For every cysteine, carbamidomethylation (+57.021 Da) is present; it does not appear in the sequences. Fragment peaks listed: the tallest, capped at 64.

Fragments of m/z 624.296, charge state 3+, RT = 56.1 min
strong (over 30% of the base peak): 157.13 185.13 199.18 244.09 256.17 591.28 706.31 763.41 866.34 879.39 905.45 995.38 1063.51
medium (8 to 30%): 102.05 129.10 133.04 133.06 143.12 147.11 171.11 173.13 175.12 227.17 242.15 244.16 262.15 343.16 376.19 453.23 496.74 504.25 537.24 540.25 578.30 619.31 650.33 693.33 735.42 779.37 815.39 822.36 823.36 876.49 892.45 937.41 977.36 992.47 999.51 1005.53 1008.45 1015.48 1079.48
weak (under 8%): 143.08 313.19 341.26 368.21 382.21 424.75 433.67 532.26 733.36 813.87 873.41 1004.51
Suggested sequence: IIGDHGGIIECDSQNSR
Confidence: 99%
Competing matches: nothing close
PTMs: only the fixed ones
Explained intensity: 31%
Neutral mass: 1869.866 Da
Ion assignments: y1 = 175.12 | y2 = 262.15 | y3 = 376.19 | y4 = 504.25 | y5 = 591.28 | y6 = 706.31 | y7 = 866.34 | y7++ = 433.67 | y8 = 995.38 | b2 = 227.17 | b7 = 650.33 | b8 = 763.41 | b8++ = 382.21 | b9 = 876.49 | b10 = 1005.53 | a2 = 199.18 | a8 = 735.42 | immonium E = 102.05 | immonium C(cam) = 133.04
Probably mixed in: AIALGEDQGM[Oxidation]VK (2+, m/z 624.32): y1 = 147.11 | b2 = 185.13 | b3 = 256.17 | y5 = 578.30 | y6 = 693.33 | y7 = 822.36 | y8 = 879.39 | y9 = 992.47 | y10 = 1063.51

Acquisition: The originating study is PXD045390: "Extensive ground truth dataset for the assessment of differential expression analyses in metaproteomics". For digestion, trypsin was used. The measurements used Orbitrap Exploris 480 as the mass spectrometer and HCD for fragmentation.